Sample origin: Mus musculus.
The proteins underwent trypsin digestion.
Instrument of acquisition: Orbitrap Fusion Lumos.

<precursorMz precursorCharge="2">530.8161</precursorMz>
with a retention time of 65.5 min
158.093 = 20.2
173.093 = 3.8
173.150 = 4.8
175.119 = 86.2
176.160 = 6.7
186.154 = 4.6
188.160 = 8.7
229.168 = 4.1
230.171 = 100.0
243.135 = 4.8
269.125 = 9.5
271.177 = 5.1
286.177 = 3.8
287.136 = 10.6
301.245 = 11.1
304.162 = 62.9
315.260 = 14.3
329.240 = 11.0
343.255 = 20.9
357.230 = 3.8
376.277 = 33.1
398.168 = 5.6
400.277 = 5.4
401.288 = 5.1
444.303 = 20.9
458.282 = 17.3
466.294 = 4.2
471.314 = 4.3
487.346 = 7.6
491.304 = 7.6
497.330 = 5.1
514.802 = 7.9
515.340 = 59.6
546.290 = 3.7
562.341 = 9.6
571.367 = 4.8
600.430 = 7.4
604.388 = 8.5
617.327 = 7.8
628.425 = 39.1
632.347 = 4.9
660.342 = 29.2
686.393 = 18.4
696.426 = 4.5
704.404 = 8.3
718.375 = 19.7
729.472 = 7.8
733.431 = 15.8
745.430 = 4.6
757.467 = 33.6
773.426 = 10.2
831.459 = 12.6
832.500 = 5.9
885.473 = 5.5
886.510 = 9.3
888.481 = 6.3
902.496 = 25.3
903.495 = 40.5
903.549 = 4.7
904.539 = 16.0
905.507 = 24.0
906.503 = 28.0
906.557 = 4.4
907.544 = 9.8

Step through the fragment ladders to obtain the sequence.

Since the precursor at m/z 530.8161 has charge 2+, its neutral mass is 1059.618 Da.

The y ladder begins at 19.018 (water plus a proton) and is read from the C-terminus:
y1 175.119: +156.101 = R
y2 304.162: +129.043 = E
y4 546.290: +242.128 = maybe E + L/I; order not shown
y5 617.327: +71.037 = A
y6 718.375: +101.048 = T
Gap from the last y ion to MH+: 342.25 = L/I with the terminal +229.16

b series, reading in from the N-terminus, initial value a proton (1.007):
b1 343.255: +342.248 = L/I with the terminal +229.16
b2 444.303: +101.048 = T
b3 515.340: +71.037 = A
b4 628.425: +113.085 = L/I
b5 757.467: +129.042 = E
b6 886.510: +129.043 = E
(MH+ - H2O) less the final b ion: 156.10 = R

The matching sequence is (tmt)-LTALEER, which has a calculated mass of 1059.613 Da. Note that the steps do not separate L from I.

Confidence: near certain, 98%
Labelled peaks:
mz,ion
158.093,y(1)-NH3
173.093,internal-TA
175.119,y(1)
230.171,intact tag
243.135,internal-LE
286.177,internal-TAL
287.136,y(2)-NH3
304.162,y(2)
315.260,a(1)
343.255,b(1)
444.303,b(2)
487.346,a(3)
497.330,b(3)-H2O
515.340,b(3)
546.290,y(4)
600.430,a(4)
617.327,y(5)
628.425,b(4)
718.375,y(6)
729.472,a(5)
757.467,b(5)
886.510,b(6)